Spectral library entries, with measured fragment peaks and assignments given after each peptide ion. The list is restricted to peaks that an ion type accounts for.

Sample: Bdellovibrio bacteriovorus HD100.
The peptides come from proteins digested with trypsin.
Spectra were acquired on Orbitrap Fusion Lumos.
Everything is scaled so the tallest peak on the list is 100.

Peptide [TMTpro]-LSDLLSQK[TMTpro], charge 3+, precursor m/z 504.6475
201.123, 2 "internal LS" | 216.097, 4 "internal SQ" |
226.163, 2 "y1++" | 281.678, 5 "y2-NH3++" |
290.193, 2 "y2++" | 305.214, 6 "tag ion" |
325.195, 2 "y3-NH3++" | 333.708, 2 "y3++" |
390.303, 1 "a1+" | 418.298, 9 "b1+" |
451.319, 49 "y1+" | 487.319, 2 "b2-H2O+" |
561.364, 2 "y2-H2O+" | 562.351, 14 "y2-NH3+" |
579.378, 13 "y2+" | 602.345, 2 "b3-H2O+" |
620.356, 100 "b3+" | 648.399, 3 "y3-H2O+" |
649.383, 3 "y3-NH3+" | 666.410, 30 "y3+" |
705.446, 8 "a4+" | 733.440, 63 "b4+" |
779.495, 2 "y4+" | 818.531, 1 "a5+" |
846.526, 7 "b5+" | 915.547, 2 "b6-H2O+"
Conf.: 99%

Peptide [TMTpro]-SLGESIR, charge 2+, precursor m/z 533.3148
271.175, 21 "y2-NH3+" | 288.202, 19 "y2+" |
305.215, 39 "tag ion" | 358.207, 17 "y3-NH3+" |
375.235, 81 "y3+" | 387.187, 13 "internal LGES" |
392.246, 28 "b1+" | 477.336, 8 "a2+" |
505.332, 57 "b2+" | 524.309, 20 "parent-H2O++" |
544.270, 10 "y5-NH3+" | 561.298, 19 "y5+" |
562.352, 35 "b3+" | 657.354, 10 "y6-NH3+" |
663.398, 23 "a4+" | 674.382, 22 "y6+" |
691.394, 88 "b4+" | 750.429, 18 "a5+" |
760.412, 31 "b5-H2O+" | 778.426, 100 "b5+"
Conf.: 90%